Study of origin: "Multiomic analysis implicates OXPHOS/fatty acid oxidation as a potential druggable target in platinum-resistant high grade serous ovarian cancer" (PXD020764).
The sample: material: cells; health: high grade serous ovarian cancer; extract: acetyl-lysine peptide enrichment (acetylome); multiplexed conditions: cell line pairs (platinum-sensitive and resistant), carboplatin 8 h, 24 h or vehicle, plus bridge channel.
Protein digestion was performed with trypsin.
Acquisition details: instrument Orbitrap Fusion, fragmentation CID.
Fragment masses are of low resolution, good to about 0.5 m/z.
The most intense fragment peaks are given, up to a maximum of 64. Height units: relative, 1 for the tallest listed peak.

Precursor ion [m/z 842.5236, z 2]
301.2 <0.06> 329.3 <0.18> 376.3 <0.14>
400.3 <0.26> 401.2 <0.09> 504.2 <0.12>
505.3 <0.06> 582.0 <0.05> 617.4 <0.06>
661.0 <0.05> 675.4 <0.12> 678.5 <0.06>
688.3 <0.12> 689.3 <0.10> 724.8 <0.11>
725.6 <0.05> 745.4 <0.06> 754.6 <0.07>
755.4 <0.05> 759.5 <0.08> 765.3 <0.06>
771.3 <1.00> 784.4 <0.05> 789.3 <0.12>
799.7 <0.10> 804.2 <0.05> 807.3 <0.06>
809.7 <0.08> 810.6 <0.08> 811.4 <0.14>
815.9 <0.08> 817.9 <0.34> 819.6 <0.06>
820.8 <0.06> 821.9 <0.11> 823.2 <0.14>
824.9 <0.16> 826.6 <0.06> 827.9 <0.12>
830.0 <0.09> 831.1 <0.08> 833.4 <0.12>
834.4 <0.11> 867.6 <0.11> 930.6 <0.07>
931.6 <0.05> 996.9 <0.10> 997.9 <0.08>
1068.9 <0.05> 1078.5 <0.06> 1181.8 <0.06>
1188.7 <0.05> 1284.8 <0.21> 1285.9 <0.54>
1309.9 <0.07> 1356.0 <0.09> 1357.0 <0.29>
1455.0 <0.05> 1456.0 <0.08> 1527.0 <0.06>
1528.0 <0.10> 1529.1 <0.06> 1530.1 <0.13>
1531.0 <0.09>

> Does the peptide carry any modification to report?
Yes. To be listed: a TMT 6/10/11-plex tag on the N-terminus, acetylation on K5 and a TMT 6/10/11-plex tag on K11.

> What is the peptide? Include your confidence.
(tmt)-VAPSK(ac)LEALQK(tmt) 99%

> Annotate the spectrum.
817.9 [y5], 400.3 [b2], 1284.8 [y9], 329.3 [b1], 376.3 [y1], 688.3 [y4], 504.2 [y2], 833.4 [precursor-H2O++], 867.6 [b6], 1356.0 [y10], 401.2 [b2 isotope], 930.6 [y6], 754.6 [b5], 678.5 [y10++], 301.2 [a1], 617.4 [y3]

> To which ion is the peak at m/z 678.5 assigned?
The m/z 678.5 peak is y10++, meaning the last 10 residues (APSKLEALQK), charge 2+.